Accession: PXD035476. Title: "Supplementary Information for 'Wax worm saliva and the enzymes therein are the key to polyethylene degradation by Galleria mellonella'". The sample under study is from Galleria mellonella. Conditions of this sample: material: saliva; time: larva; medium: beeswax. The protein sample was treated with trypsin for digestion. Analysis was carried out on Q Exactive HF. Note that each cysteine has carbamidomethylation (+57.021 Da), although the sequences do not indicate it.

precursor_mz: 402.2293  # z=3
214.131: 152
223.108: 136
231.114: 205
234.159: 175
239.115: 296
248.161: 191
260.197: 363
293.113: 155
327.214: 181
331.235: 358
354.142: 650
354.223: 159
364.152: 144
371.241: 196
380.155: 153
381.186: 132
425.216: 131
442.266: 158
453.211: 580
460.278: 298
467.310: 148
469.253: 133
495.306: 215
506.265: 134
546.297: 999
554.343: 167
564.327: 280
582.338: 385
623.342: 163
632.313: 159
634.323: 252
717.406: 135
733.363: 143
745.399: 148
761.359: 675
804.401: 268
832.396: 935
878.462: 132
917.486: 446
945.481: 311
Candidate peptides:
1) LGRPASYEAIK, 0.99
Chemical formula: C54H89N15O16
Calculated monoisotopic mass: 1203.6612 Da
Precursor mass error: +4.1 ppm
Share of listed intensity explained: 46%
Bonds covered: 7 of 10
Source protein: Glyceraldehyde-3-phosphate dehydrogenase (LOC113516031, A0A6J1WMI2)
Residues: 246-256
Species: Galleria mellonella
Peak labels: 260.197 y2; 327.214 b3; 331.235 y3; 364.152 int. YEA; 442.266 y4-H2O; 460.278 y4; 467.310 a5; 495.306 b5; 546.297 y10²⁺; 554.343 a6; 564.327 b6-H2O; 582.338 b6; 623.342 y5; 717.406 a7; 745.399 b7; 878.462 y8; 917.486 a9; 945.481 b9